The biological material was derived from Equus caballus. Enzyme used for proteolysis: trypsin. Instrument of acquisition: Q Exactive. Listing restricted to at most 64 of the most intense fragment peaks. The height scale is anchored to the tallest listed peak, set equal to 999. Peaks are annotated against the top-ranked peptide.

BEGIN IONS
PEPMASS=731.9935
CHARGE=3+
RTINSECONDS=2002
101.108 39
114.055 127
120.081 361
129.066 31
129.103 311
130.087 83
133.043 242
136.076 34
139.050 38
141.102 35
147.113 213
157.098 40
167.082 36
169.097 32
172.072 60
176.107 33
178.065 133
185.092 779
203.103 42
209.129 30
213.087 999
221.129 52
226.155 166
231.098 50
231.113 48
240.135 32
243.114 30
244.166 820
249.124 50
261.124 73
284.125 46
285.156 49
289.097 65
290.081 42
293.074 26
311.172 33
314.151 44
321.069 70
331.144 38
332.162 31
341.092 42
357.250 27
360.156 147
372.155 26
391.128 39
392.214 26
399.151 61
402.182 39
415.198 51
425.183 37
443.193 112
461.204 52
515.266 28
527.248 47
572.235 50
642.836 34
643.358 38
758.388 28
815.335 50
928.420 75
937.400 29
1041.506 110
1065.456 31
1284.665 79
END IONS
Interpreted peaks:
147.113,y1
244.166,y2
357.250,y3
1284.665,y12
642.836,y12(2+)
213.087,b2
360.156,b3
461.204,b4
129.103,y1-H2O
130.087,y1-NH3
226.155,y2-H2O
443.193,b4-H2O
572.235,b5-H2O
185.092,a2
332.162,a3
129.066,AG internal
141.102,PA-CO internal
169.097,PA internal
203.103,TE-CO internal
221.129,FT-CO internal
231.098,TE internal
231.113,FT-H2O internal
249.124,FT internal
284.125,PAD internal
289.097,AGC(cam) internal
290.081,EC(cam) internal
293.074,C(cam)C(cam)-CO internal
321.069,C(cam)C(cam) internal
331.144,GC(cam)L internal
391.128,TEC(cam) internal
399.151,PADD internal
402.182,AGC(cam)L internal
527.248,PADDK internal
101.108,immonium K
120.081,immonium F
133.043,immonium C(cam)
Putative peptide: (+26)-ADFTEC(cam)C(cam)PADDKAGC(cam)LIPK
Probability: 0.40
Neutral mass: 2192.959 Da